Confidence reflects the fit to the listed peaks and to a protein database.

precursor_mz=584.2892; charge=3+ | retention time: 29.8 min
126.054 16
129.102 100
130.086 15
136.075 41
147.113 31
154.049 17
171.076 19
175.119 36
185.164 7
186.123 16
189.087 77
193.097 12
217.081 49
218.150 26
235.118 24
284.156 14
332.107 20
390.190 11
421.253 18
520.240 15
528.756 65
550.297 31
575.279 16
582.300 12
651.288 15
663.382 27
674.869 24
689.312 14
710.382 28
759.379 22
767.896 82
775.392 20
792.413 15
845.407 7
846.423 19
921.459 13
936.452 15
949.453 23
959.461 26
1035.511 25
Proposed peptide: SEDAGKKNEELEFVR
Confidence: 99%
Mods: none
Chemical formula: C74H119N21O28
Share of listed intensity explained: 51%
Backbone bonds with an ion: 11 of 14
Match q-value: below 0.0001
Source protein: Cytoplasmic aconitate hydratase (A0A7M7TAC9)
Protein's organism: Nasonia vitripennis
Order not shown by the fragments: S1-E2, G5-K6, F13-V14
Matched peaks: 767.896 [y13^2+]; 189.087 [a2]; 217.081 [b2]; 175.119 [y1]; 550.297 [y4]; 710.382 [y12^2+]; 663.382 [y5]; 959.461 [b9]; 1035.511 [y8]; 674.869 [y11^2+]; 759.379 [y13-NH3^2+]; 775.392 [y6-NH3]; 332.107 [b3]; 421.253 [y3]; 186.123 [internal-GK]; 792.413 [y6]; 921.459 [y7]; 582.300 [y9^2+]

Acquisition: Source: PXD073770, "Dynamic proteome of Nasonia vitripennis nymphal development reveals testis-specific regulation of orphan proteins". Organism of origin: Nasonia vitripennis. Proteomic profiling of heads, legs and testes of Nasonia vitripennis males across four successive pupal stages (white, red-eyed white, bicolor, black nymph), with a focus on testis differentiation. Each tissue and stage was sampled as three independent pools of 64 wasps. Digestion was done with trypsin. Acquisition was done on Q Exactive HF.